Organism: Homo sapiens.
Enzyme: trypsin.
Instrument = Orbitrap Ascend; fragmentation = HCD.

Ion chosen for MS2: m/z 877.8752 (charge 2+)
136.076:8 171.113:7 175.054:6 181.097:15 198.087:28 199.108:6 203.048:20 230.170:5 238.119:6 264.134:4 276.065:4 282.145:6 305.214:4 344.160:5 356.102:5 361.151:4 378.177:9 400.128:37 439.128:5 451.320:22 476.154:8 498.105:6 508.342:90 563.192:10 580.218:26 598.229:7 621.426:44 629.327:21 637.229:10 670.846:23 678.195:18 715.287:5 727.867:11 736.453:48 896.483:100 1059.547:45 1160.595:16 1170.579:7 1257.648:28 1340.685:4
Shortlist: {"[Acetyl]-C[Carbamidomethyl]NT[Phospho]PTYC[Carbamidomethyl]DLGK[TMTpro]": "high"}
Modifications: acetylation on the N-terminus, carbamidomethylation on C1, phosphorylation on T3, carbamidomethylation on C7 and a TMTpro tag on K11 | Chemical formula: C64[13C]7H113N16[15N]2O27PS2 | Calculated mass: 1753.7377 Da | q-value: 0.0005 | Species: Homo sapiens | Precursor neutral mass: 1753.736 Da | Order taken from the database: N2-T3
Annotated peaks: {"imm. Y": 136.076, "LG internal": 171.113, "a1": 175.054, "PT-H2O internal": 181.097, "PT internal": 199.108, "b1": 203.048, "C[Carbamidomethyl]D internal": 276.065, "whole tag": 305.214, "b3-H3PO4": 400.128, "YC[Carbamidomethyl]D internal": 439.128, "y1": 451.320, "b3": 498.105, "y2": 508.342, "b5-H3PO4": 598.229, "y3": 621.426, "y8 2+": 629.327, "PTYC[Carbamidomethyl]D internal": 637.229, "y9-H3PO4 2+": 670.846, "b5-H2O": 678.195, "y10-H3PO4 2+": 727.867, "y4": 736.453, "y5": 896.483, "y6": 1059.547, "y7": 1160.595, "y8": 1257.648, "y9-H3PO4": 1340.685}